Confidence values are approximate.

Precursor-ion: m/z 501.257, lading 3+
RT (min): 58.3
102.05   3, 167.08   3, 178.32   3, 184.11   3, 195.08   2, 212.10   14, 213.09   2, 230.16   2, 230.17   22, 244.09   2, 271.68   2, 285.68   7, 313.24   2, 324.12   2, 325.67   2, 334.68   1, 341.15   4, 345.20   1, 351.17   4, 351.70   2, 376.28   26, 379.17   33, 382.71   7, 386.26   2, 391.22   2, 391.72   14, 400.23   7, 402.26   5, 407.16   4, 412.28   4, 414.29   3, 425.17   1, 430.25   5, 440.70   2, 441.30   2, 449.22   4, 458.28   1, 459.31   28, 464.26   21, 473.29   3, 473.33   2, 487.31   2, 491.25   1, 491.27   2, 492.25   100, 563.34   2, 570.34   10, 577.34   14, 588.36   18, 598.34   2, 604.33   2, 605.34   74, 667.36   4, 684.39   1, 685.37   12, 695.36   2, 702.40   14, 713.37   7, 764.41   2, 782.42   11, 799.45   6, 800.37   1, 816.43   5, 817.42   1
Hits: {"[TMT6plex]-C[Methylthio]IIPNET[Phospho]K[TMT6plex]": "50%", "[TMT6plex]-C[Methylthio]LIPNET[Phospho]K[TMT6plex]": "50%"}
Leucine and isoleucine cannot be told apart here.
Assignments for the first candidate: 102.05: immonium E | 184.11: int(PN-CO) | 212.10: int(PN) | 230.16: y2-H3PO4^2 | 230.17: cleaved tag | 244.09: int(NE) | 341.15: int(PNE) | 351.17: a1 | 351.70: y4-H3PO4^2 | 376.28: y1 | 379.17: b1 | 400.23: y5-H3PO4^2 | 440.70: y5-NH3^2 | 449.22: y5^2 | 459.31: y2-H3PO4 | 464.26: a2 | 492.25: b2 | 577.34: a3 | 588.36: y3-H3PO4 | 605.34: b3 | 799.45: y5-H3PO4 | 800.37: y4 | 816.43: b5

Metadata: The sample was taken from Mus musculus. Recorded for this sample: strain: C57BL/6J; material: quadriceps muscle; extract: TiO2 phosphopeptide enrichment (acetyl-lysine flow-through); sex: male; mixed groups: young, aged, aged + Corylin, pooled reference. Proteins were subjected to digestion with trypsin. Instrument | Orbitrap Fusion Lumos.